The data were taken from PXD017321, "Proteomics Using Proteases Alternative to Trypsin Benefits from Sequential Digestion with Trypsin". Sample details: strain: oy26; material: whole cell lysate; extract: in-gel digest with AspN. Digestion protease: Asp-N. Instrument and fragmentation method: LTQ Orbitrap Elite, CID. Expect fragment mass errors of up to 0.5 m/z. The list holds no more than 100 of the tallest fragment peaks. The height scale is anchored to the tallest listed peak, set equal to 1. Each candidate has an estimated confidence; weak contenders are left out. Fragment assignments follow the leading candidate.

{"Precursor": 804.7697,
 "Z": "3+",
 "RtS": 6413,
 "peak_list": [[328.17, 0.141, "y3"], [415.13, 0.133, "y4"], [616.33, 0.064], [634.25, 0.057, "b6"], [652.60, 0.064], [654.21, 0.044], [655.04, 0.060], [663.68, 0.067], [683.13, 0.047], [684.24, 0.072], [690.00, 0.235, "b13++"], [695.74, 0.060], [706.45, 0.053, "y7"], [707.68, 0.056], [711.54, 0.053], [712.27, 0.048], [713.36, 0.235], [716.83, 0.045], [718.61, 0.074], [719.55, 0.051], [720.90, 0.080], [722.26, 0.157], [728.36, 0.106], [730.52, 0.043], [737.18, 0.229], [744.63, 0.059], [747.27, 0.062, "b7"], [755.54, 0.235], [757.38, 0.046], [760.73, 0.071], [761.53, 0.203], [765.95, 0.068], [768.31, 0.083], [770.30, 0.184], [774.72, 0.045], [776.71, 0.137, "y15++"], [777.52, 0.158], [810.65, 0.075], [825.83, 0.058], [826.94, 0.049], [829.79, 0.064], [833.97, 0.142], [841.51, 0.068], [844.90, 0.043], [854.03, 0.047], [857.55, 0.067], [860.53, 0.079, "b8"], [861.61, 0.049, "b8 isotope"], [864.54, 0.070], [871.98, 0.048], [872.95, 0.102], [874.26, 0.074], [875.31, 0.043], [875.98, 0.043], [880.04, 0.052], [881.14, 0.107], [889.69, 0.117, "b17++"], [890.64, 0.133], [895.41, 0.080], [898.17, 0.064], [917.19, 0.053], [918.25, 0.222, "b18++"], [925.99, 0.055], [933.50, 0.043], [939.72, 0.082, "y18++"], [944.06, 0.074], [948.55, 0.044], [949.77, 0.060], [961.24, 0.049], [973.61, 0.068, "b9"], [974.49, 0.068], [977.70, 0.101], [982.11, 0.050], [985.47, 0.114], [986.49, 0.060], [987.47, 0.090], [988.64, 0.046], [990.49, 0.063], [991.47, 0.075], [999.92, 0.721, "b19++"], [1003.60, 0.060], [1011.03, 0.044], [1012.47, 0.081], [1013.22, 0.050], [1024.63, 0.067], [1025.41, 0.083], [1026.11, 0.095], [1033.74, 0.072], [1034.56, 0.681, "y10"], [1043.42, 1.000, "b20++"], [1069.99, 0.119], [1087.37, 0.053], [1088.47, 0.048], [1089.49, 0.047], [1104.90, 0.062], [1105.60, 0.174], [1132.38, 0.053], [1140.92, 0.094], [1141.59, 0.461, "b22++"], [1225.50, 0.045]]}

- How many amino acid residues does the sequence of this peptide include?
  23 residues in total.

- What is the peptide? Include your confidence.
  SFTAQVIILNHPGQISAGYSPVL
Assignment confidence: 99%

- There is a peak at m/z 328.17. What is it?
  For m/z 328.17, the assignment is y3: the last 3 residues (PVL), charge 1+.

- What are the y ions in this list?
  y3, y4, y7, y10, y15 and y18.

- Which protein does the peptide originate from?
  Elongation factor 1-alpha-A (tef101, P0CT53), residues 337 to 359; number of other genes with the same peptide: 1.

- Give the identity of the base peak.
  The signal at m/z 1043.42 is annotated b20++: the first 20 residues (SFTAQVIILNHPGQISAGYS), charge 2+.